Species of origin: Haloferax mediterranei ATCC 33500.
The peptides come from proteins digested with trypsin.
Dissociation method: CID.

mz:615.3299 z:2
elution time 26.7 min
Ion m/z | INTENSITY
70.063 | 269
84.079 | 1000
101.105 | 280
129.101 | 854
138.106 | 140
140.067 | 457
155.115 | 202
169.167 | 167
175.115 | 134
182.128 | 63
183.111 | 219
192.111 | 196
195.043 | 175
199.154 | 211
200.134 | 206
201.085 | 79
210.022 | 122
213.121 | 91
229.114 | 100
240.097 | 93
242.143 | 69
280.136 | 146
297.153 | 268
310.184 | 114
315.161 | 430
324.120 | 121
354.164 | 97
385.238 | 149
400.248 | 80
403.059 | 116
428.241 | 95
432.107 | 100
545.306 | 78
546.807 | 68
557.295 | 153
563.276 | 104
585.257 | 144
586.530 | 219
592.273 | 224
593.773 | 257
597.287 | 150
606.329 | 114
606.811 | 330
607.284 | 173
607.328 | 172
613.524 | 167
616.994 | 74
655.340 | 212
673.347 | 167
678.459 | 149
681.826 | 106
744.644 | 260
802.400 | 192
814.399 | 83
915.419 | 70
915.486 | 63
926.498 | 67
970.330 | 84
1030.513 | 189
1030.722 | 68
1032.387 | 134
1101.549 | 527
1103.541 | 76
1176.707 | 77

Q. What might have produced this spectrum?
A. KADIEQQIER
Probability correct: 99%

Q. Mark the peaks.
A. 545.31 [y4], 802.40 [y6 +EQ], 915.49 [y7 +I], 1030.51 [y8 +D], 1101.55 [y9 +A], 315.16 [b3 +KAD], 557.30 [b5 +IE], 926.50 [b8 +QQI], 655.34 [y5-H2O], 182.13 [b2-H2O], 183.11 [b2-NH3], 297.15 [b3-H2O], 606.33 [parent-H2O++], 606.81 [parent-NH3++], 84.08 [imm. K-NH3]